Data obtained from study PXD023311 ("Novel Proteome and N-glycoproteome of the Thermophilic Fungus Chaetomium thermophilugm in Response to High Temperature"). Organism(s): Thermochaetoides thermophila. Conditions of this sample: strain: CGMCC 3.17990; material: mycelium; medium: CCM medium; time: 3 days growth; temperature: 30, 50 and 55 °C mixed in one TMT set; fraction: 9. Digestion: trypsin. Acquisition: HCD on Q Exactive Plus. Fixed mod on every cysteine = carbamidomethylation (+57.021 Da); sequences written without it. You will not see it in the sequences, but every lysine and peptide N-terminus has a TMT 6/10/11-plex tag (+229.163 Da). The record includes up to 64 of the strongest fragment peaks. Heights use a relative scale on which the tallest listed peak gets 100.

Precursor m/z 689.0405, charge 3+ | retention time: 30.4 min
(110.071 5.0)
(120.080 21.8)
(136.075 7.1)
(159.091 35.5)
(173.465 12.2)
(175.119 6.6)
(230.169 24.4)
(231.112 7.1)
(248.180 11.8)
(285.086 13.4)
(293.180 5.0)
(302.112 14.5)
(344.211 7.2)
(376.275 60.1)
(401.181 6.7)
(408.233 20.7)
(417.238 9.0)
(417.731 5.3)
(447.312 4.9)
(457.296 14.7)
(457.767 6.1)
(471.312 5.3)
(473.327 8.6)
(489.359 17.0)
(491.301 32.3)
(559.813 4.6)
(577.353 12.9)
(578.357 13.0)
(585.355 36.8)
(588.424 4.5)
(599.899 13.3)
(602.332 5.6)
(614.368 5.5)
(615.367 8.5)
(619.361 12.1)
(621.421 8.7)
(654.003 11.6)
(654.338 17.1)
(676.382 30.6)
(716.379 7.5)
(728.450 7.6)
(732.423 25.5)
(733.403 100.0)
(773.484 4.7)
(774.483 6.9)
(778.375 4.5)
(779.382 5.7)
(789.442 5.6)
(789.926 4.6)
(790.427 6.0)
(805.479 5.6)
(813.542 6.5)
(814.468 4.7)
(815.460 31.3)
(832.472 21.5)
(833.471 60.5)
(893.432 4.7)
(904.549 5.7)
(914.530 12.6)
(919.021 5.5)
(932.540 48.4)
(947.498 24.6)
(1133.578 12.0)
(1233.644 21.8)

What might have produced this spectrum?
{"NIQFTVWDVGGQDK": "99%"}

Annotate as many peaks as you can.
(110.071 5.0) none
(120.080 21.8) F immonium
(136.075 7.1) none
(159.091 35.5) W immonium
(173.465 12.2) none
(175.119 6.6) none
(230.169 24.4) cleaved tag
(231.112 7.1) none
(248.180 11.8) none
(285.086 13.4) none
(293.180 5.0) none
(302.112 14.5) WD internal
(344.211 7.2) b1
(376.275 60.1) y1
(401.181 6.7) VWD internal
(408.233 20.7) none
(417.238 9.0) none
(417.731 5.3) none
(447.312 4.9) none
(457.296 14.7) b2
(457.767 6.1) none
(471.312 5.3) none
(473.327 8.6) none
(489.359 17.0) none
(491.301 32.3) y2
(559.813 4.6) none
(577.353 12.9) none
(578.357 13.0) none
(585.355 36.8) b3
(588.424 4.5) none
(599.899 13.3) none
(602.332 5.6) y3-NH3
(614.368 5.5) none
(615.367 8.5) none
(619.361 12.1) y3
(621.421 8.7) none
(654.003 11.6) none
(654.338 17.1) none
(676.382 30.6) y4
(716.379 7.5) y5-NH3
(728.450 7.6) none
(732.423 25.5) b4
(733.403 100.0) y5
(773.484 4.7) none
(774.483 6.9) none
(778.375 4.5) none
(779.382 5.7) none
(789.442 5.6) none
(789.926 4.6) none
(790.427 6.0) none
(805.479 5.6) a5
(813.542 6.5) none
(814.468 4.7) y6-H2O
(815.460 31.3) b5-H2O
(832.472 21.5) y6
(833.471 60.5) b5
(893.432 4.7) none
(904.549 5.7) a6
(914.530 12.6) b6-H2O
(919.021 5.5) none
(932.540 48.4) b6
(947.498 24.6) y7
(1133.578 12.0) y8
(1233.644 21.8) b8